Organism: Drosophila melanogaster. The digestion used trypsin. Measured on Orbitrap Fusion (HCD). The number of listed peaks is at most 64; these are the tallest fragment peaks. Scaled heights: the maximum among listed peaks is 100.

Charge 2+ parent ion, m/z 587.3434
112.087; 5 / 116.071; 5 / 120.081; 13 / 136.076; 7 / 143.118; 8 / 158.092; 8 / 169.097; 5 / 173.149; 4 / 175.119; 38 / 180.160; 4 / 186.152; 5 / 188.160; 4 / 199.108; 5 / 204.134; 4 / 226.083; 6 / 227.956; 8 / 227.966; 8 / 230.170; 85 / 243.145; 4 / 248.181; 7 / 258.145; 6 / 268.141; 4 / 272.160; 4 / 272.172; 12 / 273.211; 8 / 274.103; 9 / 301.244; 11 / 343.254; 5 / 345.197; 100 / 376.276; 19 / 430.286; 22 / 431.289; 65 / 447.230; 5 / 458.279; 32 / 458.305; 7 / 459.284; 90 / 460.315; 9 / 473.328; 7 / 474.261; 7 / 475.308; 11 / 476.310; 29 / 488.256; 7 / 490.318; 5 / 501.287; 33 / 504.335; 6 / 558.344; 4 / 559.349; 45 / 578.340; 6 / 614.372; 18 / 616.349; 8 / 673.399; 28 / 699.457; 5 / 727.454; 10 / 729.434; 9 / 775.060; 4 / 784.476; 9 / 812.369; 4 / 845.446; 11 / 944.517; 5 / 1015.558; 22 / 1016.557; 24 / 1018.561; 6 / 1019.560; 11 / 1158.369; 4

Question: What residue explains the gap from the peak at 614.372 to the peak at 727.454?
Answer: A residue mass of 113.084, that of leucine or isoleucine (L/I), matches the observed gap of 113.082.

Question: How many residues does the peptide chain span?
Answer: It has 9 residues.

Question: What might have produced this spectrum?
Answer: [TMT6plex]-VGDILGSQR, very strong, 98%

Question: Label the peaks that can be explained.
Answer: cleaved tag (230.170); y1 (175.119); b3 (501.287); y6 (673.399); b4 (614.372); y8 (845.446); a1 (301.244); b5 (727.454); b6 (784.476); y1-NH3 (158.092); p-H2O 2+ (578.340); immonium R-NH3 (112.087); y4 (447.230); a5 (699.457)

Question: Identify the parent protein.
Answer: Obelus (obe, Q9VF56), residues 245 to 253.

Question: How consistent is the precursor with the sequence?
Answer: The mass error is +0.5 ppm, as the calculated m/z is 587.3431.

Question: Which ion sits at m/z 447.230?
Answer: The peak at m/z 447.230 is assigned to y4, which represents the last 4 residues (GSQR), charge 1+.